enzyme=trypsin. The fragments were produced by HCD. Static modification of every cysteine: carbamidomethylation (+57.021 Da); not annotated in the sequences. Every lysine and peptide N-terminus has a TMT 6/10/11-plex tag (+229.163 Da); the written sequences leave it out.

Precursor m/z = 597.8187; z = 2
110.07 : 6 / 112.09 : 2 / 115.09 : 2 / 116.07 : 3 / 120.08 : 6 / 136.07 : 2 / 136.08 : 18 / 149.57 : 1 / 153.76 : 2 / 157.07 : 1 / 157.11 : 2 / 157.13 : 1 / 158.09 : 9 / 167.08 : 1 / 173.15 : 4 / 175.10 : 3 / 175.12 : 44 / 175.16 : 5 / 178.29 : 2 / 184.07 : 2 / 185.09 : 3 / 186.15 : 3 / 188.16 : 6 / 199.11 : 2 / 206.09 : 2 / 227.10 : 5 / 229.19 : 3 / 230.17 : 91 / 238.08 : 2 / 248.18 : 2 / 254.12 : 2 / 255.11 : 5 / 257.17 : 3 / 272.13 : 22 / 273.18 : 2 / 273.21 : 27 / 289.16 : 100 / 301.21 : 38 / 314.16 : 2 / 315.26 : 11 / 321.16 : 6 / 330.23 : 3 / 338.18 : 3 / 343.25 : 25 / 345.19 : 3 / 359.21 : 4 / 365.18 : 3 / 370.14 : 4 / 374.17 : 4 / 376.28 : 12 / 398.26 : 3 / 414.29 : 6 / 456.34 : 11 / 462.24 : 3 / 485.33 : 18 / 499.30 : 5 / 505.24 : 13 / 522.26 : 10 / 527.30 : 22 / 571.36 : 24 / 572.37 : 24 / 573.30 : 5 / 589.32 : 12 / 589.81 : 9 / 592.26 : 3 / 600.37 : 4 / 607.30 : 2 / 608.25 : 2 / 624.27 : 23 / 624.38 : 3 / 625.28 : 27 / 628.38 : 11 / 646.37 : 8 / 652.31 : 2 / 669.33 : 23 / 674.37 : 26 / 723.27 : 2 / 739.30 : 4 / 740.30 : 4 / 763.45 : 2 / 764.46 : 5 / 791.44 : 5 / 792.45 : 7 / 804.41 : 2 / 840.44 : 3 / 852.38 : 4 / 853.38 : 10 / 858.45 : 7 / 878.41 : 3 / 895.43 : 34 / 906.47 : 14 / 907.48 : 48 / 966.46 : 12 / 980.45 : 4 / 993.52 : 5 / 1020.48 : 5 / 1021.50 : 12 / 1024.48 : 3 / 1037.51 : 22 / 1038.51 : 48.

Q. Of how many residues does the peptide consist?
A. It has 8 residues.

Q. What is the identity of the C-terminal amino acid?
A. Residue: arginine (R).

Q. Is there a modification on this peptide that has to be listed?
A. No modification to report.

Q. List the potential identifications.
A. LLDGYDNR 0.99

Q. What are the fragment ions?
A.
| m/z | ion |
|---|---|
| 112.09 | immonium R-NH3 |
| 136.08 | immonium Y |
| 157.11 | y1-H2O |
| 158.09 | y1-NH3 |
| 175.12 | y1 |
| 230.17 | whole tag |
| 272.13 | y2-NH3 |
| 289.16 | y2 |
| 315.26 | a1 |
| 343.25 | b1 |
| 456.34 | b2 |
| 571.36 | b3 |
| 624.27 | y5 |
| 628.38 | b4 |
| 739.30 | y6 |
| 852.38 | y7 |
| 906.47 | b6 |
Apparently also in the isolation window: APEFPSYR [z=2] - y2 338.18, y4 522.26, b3 527.30, y5 669.33, b4 674.37, b6 858.45, y7 895.43